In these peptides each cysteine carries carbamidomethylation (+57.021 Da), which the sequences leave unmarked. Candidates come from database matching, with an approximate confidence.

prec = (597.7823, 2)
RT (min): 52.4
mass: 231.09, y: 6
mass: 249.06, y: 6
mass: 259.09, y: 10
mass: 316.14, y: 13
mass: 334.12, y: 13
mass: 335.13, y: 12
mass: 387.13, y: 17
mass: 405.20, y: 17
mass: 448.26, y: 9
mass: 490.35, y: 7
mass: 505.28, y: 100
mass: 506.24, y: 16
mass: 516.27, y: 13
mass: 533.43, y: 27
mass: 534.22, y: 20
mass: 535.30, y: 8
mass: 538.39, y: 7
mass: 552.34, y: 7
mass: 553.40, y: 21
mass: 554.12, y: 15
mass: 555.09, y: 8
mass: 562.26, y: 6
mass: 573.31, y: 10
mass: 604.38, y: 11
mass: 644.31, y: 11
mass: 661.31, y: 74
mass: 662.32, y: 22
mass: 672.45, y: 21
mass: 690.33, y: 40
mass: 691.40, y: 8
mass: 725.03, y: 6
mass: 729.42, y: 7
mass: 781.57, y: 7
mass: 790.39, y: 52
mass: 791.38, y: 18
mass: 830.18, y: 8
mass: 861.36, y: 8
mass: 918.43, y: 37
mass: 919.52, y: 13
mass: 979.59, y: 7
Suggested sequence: [+42.0106]-SFGAEGVGLCR 80%
Neutral mass: 1193.550 Da
Fragment annotation:
mass: 231.09, y: 6, ann: unknown
mass: 249.06, y: 6, ann: a2+
mass: 259.09, y: 10, ann: b2-H2O+
mass: 316.14, y: 13, ann: b3-H2O+
mass: 334.12, y: 13, ann: b3+
mass: 335.13, y: 12, ann: y2+
mass: 387.13, y: 17, ann: b4-H2O+
mass: 405.20, y: 17, ann: b4+
mass: 448.26, y: 9, ann: y3+
mass: 490.35, y: 7, ann: unknown
mass: 505.28, y: 100, ann: y4+
mass: 506.24, y: 16, ann: y4+ M+1
mass: 516.27, y: 13, ann: b5-H2O+
mass: 533.43, y: 27, ann: y10++
mass: 534.22, y: 20, ann: unknown
mass: 535.30, y: 8, ann: unknown
mass: 538.39, y: 7, ann: unknown
mass: 552.34, y: 7, ann: unknown
mass: 553.40, y: 21, ann: unknown
mass: 554.12, y: 15, ann: unknown
mass: 555.09, y: 8, ann: unknown
mass: 562.26, y: 6, ann: unknown
mass: 573.31, y: 10, ann: b6-H2O+
mass: 604.38, y: 11, ann: y5+
mass: 644.31, y: 11, ann: y6-NH3+
mass: 661.31, y: 74, ann: y6+
mass: 662.32, y: 22, ann: y6+ M+1
mass: 672.45, y: 21, ann: unknown
mass: 690.33, y: 40, ann: b7+
mass: 691.40, y: 8, ann: b7+ M+1
mass: 725.03, y: 6, ann: unknown
mass: 729.42, y: 7, ann: b8-H2O+
mass: 781.57, y: 7, ann: unknown
mass: 790.39, y: 52, ann: y7+
mass: 791.38, y: 18, ann: y7+ M+1
mass: 830.18, y: 8, ann: unknown
mass: 861.36, y: 8, ann: y8+
mass: 918.43, y: 37, ann: y9+
mass: 919.52, y: 13, ann: y9+ M+1
mass: 979.59, y: 7, ann: unknown

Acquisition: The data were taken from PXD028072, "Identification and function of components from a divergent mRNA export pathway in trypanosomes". Material from Trypanosoma cruzi Dm28c was analysed. The sample: strain: Dm28c; genotype: wild type. The digest was prepared with trypsin. MS/MS acquired on LTQ Orbitrap XL ETD. Fragments were measured at unit resolution, so match them within 0.5 m/z.